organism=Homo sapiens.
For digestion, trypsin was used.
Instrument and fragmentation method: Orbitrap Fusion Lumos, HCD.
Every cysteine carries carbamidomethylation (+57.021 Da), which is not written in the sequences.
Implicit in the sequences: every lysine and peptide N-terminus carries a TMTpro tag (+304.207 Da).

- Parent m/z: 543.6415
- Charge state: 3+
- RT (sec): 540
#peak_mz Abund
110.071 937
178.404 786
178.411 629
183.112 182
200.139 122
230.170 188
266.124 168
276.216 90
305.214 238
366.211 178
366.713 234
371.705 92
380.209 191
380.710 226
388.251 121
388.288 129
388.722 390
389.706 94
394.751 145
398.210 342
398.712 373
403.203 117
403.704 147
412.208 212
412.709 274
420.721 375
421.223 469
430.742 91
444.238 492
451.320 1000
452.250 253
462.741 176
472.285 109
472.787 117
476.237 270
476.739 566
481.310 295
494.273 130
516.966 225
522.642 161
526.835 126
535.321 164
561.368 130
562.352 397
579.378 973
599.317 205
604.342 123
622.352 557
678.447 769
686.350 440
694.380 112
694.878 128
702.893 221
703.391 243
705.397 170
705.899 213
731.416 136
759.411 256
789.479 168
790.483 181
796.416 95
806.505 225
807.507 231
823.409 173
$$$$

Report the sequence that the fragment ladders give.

With m/z 543.6415 and charge 3+, the precursor has a neutral mass of 1627.903 Da.

Beginning at water plus a proton (19.018), read the y ions from the C-terminus:
y1 451.320: +432.302 = K(+304.21)
y2 579.378: +128.058 = Q
y3 678.447: +99.069 = V
y4 806.505: +128.058 = Q
End of the y ladder to MH+: 822.40 = a stretch of undetermined residues

b series, read from the N-terminus, starting from a proton (1.007):
b1 452.250: +451.243 = M(+15.99) with the terminal +304.21
b2 599.317: +147.067 = F
b3 686.350: +87.033 = S
b4 823.409: +137.059 = H

Assigned peptide M(ox)FSHQVQK, theoretical mass 1627.900 Da.

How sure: confident, 99%
Annotation:
110.071  imm(H)
305.214  cleaved tag
403.203  b_4-H2O++
412.208  b_4++
451.320  y_1
452.250  b_1
472.285  y_5++
472.787  y_5++ iso1
476.237  b_5++
535.321  b_2-CH4SO
561.368  y_2-H2O
562.352  y_2-NH3
579.378  y_2
599.317  b_2
622.352  b_3-CH4SO
678.447  y_3
686.350  b_3
759.411  b_4-CH4SO
789.479  y_4-NH3
806.505  y_4
807.507  y_4 iso1
823.409  b_4